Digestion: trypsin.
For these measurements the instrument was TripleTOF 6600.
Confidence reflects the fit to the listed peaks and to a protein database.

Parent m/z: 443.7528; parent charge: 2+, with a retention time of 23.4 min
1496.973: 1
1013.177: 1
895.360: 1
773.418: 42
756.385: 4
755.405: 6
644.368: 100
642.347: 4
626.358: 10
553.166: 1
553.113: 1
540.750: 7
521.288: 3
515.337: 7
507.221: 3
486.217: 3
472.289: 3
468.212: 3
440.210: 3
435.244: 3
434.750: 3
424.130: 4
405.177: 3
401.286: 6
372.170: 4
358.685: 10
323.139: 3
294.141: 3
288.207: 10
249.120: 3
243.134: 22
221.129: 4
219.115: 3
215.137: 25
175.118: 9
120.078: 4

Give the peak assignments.
y1 175.118
y2 288.207
y3 401.286
y4 515.337
y5 644.368
y6 773.418
b2 243.134
b3 372.170
b4 486.217
y5-H2O 626.358
y6-H2O 755.405
y6-NH3 756.385
b4-H2O 468.212
a2 215.137
precursor-H2O++ 434.750
precursor-NH3++ 435.244

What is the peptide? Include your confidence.
LEENLLR
Certainty: 0.99
Other contenders: none